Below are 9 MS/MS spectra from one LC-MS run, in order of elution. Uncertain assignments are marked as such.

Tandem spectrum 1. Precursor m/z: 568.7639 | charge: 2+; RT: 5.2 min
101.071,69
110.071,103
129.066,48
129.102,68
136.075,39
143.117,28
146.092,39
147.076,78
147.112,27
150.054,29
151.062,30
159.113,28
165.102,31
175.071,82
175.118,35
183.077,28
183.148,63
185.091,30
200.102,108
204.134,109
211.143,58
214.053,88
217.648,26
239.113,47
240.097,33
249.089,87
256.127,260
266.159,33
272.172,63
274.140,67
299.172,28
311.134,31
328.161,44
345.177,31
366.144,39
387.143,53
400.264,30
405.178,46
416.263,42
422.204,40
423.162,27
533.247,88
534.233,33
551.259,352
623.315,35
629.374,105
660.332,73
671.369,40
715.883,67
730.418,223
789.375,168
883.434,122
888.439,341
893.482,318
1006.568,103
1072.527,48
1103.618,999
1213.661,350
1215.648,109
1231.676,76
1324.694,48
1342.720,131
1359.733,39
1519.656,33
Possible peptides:
- TM(+15.99)VEEDLQR	50%
Assigned peaks: 175.118 [y1] | 416.263 [y3] | 660.332 [y5] | 789.375 [y6] | 888.439 [y7] | 249.089 [b2] | 185.091 [b2-CH4SO] | 101.071 [Imm-Q]

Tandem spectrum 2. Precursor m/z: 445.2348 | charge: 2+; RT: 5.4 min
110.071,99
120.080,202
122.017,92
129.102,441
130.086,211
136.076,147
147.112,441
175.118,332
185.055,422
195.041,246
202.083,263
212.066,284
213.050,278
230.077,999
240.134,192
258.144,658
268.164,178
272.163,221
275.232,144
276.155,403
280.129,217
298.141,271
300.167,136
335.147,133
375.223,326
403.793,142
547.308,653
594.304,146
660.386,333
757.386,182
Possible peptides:
- DNLTAVEK	90%
Modified residues: none
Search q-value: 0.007
Assigned peaks: 147.112 [y1] | 276.155 [y2] | 375.223 [y3] | 547.308 [y5] | 660.386 [y6] | 230.077 [b2] | 129.102 [y1-H2O] | 130.086 [y1-NH3] | 258.144 [y2-H2O] | 212.066 [b2-H2O] | 213.050 [b2-NH3] | 202.083 [a2]

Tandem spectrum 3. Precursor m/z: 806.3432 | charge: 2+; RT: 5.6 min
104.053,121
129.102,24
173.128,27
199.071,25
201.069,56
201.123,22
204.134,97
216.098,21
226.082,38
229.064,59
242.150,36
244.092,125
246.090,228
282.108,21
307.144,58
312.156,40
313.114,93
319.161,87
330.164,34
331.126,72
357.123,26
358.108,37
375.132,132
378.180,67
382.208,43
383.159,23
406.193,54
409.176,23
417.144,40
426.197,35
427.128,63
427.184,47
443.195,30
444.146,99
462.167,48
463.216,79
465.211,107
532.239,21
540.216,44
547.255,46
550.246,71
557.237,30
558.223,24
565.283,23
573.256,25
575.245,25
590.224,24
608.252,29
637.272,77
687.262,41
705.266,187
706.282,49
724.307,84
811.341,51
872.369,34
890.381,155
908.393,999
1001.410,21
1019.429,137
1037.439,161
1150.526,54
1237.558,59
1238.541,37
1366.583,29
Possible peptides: not identified

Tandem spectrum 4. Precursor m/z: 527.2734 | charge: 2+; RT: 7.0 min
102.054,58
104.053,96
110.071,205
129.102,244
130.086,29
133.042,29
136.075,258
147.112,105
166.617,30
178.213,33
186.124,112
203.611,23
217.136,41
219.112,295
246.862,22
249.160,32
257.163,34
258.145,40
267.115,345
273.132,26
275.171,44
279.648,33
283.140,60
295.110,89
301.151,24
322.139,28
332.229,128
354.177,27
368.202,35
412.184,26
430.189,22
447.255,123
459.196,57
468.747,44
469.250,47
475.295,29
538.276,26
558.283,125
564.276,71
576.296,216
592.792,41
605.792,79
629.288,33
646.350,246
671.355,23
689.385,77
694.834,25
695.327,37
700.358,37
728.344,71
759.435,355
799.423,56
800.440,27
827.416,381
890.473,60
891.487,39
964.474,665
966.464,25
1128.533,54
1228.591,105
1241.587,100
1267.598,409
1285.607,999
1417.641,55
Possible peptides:
- YMIGNSIQK	98%
Modified residues: none
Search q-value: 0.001
Assigned peaks: 147.112 [y1] | 275.171 [y2] | 646.350 [y6] | 759.435 [y7] | 890.473 [y8] | 295.110 [b2] | 129.102 [y1-H2O] | 130.086 [y1-NH3] | 258.145 [y2-NH3] | 267.115 [a2] | 104.053 [Imm-M] | 136.075 [Imm-Y]

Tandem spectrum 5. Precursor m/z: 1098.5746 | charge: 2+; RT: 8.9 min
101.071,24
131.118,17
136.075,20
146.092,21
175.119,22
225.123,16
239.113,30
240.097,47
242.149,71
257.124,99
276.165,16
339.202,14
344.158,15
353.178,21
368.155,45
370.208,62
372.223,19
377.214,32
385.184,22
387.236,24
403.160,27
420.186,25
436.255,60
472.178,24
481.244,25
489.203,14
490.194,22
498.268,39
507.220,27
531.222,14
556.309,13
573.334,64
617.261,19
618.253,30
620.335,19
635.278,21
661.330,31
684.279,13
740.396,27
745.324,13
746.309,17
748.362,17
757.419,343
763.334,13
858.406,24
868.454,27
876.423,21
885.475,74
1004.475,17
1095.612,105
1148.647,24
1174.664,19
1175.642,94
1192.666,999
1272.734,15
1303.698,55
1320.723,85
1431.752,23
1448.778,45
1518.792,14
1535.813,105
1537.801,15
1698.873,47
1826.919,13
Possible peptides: none found

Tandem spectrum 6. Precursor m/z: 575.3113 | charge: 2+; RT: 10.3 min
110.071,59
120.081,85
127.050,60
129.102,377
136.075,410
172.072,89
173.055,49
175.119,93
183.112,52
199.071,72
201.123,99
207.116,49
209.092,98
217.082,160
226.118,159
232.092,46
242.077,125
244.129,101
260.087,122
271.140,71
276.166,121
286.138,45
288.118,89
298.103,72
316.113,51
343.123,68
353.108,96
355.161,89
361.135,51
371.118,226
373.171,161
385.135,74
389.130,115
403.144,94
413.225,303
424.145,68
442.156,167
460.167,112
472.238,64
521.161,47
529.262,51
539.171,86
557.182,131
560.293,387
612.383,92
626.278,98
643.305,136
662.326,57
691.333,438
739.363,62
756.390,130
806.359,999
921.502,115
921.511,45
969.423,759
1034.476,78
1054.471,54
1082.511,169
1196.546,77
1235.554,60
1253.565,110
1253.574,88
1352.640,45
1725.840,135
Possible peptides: unidentified

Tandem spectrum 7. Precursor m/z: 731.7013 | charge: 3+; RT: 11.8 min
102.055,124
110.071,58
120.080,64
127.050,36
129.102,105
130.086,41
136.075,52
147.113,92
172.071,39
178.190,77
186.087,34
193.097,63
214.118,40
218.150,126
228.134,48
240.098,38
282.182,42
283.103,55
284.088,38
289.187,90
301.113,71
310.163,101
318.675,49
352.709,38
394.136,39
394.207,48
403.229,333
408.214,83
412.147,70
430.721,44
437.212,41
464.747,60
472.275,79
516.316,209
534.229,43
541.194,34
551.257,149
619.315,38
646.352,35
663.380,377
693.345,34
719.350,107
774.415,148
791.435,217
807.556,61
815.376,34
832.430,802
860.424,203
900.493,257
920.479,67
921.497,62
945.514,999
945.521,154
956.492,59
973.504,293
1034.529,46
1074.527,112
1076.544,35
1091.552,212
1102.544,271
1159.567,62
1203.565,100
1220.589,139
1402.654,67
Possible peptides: none found

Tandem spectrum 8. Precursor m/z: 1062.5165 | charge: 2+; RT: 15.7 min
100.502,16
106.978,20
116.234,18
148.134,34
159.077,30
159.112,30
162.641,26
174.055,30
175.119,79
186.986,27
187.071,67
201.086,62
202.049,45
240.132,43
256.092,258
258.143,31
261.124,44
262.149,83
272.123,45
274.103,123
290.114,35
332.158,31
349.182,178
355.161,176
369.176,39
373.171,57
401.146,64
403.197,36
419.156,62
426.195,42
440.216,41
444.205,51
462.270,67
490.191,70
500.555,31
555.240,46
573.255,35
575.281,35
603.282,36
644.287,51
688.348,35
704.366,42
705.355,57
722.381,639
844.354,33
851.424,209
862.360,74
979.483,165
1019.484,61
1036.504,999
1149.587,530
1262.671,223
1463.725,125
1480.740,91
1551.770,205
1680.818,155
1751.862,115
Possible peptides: none found

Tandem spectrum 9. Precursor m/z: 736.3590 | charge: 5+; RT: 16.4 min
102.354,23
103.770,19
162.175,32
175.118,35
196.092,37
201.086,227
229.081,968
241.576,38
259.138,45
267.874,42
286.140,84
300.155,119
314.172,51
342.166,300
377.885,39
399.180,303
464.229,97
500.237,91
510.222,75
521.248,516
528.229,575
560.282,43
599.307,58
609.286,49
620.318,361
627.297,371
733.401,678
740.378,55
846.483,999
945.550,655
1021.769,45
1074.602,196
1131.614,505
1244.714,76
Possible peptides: no confident match

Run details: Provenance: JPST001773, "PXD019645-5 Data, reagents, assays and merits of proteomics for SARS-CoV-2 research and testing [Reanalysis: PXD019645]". Digested with trypsin. The experiment used Orbitrap Fusion Lumos as its mass spectrometer.